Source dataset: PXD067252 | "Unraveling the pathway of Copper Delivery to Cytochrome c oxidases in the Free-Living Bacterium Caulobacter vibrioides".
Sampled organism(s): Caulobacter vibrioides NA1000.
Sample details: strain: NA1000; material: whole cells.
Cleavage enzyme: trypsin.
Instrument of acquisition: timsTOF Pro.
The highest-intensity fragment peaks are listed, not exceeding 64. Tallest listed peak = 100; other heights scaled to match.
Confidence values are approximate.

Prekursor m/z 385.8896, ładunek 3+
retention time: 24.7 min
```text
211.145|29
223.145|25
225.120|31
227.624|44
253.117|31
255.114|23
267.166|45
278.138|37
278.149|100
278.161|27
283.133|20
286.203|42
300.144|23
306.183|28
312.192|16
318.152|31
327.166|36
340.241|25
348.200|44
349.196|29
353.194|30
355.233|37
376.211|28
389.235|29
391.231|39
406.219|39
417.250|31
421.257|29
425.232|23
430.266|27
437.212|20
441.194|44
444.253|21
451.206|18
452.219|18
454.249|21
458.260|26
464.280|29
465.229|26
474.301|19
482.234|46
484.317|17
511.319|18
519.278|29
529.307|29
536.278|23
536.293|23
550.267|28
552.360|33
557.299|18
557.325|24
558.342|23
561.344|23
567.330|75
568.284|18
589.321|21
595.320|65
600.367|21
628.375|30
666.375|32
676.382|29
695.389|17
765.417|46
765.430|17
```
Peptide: HKSEIVAIMK (confidence 98%)
Modifications: none | Elemental formula: C51H90N14O14S | Mass error: -1.0 ppm | Explained intensity: 18% | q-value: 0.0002 | Source protein: IclR family HTH transcriptional regulator (CCNA_01888, A0A0H3C8F4) | Protein positions: 230-239 | Precursor neutral mass: 1154.647 Da | Order taken from the database: H1-S3, V6-A7, M9-K10
Identified fragments:
y2+: 278.149
b3+: 353.194
y3+: 391.231
b4+: 482.234
y5+: 561.344
b5+: 595.320
b6-H2O+: 676.382
b7+: 765.430